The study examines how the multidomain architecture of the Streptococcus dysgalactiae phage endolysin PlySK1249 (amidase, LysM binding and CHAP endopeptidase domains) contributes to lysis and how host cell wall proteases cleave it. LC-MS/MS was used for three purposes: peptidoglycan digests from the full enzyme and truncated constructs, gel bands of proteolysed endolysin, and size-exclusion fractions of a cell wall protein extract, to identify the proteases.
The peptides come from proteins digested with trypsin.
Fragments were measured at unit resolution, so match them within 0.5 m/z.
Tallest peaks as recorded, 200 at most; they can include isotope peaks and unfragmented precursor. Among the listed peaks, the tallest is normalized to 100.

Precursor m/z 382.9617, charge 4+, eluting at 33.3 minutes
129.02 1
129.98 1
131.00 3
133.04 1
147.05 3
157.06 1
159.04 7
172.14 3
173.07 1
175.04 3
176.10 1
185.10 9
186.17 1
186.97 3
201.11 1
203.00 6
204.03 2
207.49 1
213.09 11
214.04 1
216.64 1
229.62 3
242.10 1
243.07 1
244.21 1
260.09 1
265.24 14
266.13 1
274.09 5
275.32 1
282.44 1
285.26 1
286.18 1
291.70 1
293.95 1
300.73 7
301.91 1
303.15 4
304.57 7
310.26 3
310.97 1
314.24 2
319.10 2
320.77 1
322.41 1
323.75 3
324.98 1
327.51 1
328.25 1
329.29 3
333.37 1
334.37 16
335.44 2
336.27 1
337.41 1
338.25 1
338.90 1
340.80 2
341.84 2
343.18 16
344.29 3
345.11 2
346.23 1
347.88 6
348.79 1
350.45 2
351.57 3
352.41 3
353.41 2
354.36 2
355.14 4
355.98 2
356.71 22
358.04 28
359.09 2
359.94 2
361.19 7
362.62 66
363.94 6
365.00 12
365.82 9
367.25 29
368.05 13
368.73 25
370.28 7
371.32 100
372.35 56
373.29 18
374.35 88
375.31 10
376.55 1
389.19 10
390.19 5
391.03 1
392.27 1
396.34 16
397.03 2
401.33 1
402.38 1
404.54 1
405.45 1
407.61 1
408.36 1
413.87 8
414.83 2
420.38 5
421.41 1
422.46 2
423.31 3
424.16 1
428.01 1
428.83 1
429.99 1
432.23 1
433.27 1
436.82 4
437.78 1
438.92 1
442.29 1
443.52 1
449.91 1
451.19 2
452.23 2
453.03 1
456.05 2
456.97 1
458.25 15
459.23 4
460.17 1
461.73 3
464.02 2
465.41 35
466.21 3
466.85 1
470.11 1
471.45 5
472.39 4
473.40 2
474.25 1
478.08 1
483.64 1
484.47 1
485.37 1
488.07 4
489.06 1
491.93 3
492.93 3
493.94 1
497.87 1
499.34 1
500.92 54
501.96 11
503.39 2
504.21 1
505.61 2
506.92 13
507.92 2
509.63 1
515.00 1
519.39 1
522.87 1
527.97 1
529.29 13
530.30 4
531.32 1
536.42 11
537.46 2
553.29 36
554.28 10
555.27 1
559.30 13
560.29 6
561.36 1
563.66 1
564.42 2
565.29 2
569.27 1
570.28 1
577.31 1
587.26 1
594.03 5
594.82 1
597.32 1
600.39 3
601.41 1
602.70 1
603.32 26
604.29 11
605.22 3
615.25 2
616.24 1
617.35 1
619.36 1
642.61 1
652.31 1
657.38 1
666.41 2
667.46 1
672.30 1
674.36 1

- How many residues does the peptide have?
  The peptide has 15 residues.

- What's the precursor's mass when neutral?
  That works out to 1527.818 Da: (m/z − 1.00728) × 4.

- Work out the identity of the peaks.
  147.05 is y1, 343.18 is y3, 458.25 is y4, 529.29 is y5, 265.24 is y5++, 600.39 is y6, 553.29 is b5, 465.41 is b9++, 500.92 is b10++, 334.37 is b10+++, 536.42 is b11++, 358.04 is b11+++, 396.34 is b12+++, 459.23 is y4 M+1, 530.30 is y5 M+1, 554.28 is b5 M+1, 601.41 is y6 M+1

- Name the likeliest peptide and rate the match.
  #1 KGNRPAFTGAADPVK: 0.99

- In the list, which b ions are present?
  b5, b9, b10, b11 and b12.

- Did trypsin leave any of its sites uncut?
  1 in total, after K1.

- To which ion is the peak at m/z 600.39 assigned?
  For m/z 600.39, the assignment is y6: the last 6 residues (AADPVK), charge 1+.

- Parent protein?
  D-aminoacyl-tRNA deacylase (dtd, P63997, Streptococcus agalactiae), residues 87 to 101.